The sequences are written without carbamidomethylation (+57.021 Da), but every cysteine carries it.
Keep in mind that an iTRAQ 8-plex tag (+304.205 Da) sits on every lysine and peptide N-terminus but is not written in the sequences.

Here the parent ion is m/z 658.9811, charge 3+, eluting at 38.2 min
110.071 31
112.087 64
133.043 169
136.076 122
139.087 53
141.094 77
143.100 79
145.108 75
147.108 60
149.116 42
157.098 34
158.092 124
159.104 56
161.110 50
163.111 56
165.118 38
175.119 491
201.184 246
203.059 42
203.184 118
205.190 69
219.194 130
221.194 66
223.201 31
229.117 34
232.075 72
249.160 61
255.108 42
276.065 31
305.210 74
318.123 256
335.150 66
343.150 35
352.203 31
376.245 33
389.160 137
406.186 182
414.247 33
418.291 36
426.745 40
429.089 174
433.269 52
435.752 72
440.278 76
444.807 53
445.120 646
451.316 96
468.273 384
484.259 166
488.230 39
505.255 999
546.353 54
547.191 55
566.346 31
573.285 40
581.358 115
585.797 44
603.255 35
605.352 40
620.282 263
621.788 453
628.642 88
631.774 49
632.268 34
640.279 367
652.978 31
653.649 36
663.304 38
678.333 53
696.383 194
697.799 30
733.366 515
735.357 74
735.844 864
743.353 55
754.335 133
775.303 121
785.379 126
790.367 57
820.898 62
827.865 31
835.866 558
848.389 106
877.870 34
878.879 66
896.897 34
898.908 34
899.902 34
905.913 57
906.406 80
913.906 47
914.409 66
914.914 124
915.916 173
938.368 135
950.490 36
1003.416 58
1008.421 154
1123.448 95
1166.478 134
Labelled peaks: 112.09 [imm(R-NH3)], 133.04 [imm(C(cam))], 136.08 [imm(Y)], 158.09 [y1-NH3], 175.12 [y1], 229.12 [ID internal], 232.08 [AC internal], 276.07 [DC internal], 305.21 [cleaved tag], 318.12 [y2-NH3], 335.15 [y2], 389.16 [y3-NH3], 406.19 [y3], 426.75 [b4++], 440.28 [a1], 468.27 [b1], 484.26 [b5++], 488.23 [y4-NH3], 505.26 [y4], 547.19 [DRDC internal], 581.36 [b2], 603.26 [y5-NH3], 620.28 [y5], 621.79 [b7++], 640.28 [y10++], 652.98 [prec-H2O+++], 678.33 [b8++], 696.38 [b3], 697.80 [y11++], 733.37 [y6], 735.84 [b9++], 754.34 [y12++], 785.38 [b10++], 820.90 [b11++], 848.39 [y7], 950.49 [b5-NH3], 1008.42 [y8], 1123.45 [y9]
Candidate sequences:
* YIDRDCDLDVACR 0.99
Mods: only the fixed ones
Precursor mass error: -1.4 ppm
Explained intensity: 58%
Bonds covered: 12 of 12
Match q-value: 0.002
Precursor neutral mass: 1973.921 Da

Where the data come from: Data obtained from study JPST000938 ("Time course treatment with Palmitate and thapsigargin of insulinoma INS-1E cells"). Sample source (organism): Rattus rattus. Sample conditions: material: INS-1E insulinoma cells; strain: INS-1E. Protease used: trypsin. The spectra come from LTQ Orbitrap Velos, and fragmentation was by HCD.